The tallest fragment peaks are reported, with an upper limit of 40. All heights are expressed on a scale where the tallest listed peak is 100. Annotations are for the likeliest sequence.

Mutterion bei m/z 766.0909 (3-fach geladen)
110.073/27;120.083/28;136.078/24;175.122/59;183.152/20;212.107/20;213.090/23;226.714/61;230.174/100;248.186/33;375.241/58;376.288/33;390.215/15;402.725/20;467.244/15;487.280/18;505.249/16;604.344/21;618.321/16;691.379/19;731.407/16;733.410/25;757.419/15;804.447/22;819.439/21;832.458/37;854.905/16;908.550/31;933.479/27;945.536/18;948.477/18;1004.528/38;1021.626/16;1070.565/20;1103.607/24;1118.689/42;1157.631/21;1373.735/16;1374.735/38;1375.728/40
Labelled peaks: 175.122 -> y1 +R; 908.550 -> y10; 1021.626 -> y11 +L; 1118.689 -> y12 +P; 618.321 -> y18^3; 604.344 -> b3 +[+229.1629]-ITC[+57.0215]; 691.379 -> b4 +S; 819.439 -> b5 +Q; 948.477 -> b6 +E; 212.107 -> internal-GT[-18.0106]A; 230.174 -> cleaved tag
Possible peptides: {"[+229.1629]-ITC[+57.0215]SQETEPLGT[-18.0106]AGPLALAR": "speculative, 35%"}

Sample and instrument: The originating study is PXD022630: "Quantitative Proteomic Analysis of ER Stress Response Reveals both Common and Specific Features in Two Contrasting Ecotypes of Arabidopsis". Species: Arabidopsis thaliana. Sample conditions: material: whole seedlings. The protease used was trypsin. Precursors were fragmented using HCD; instrument: Q Exactive.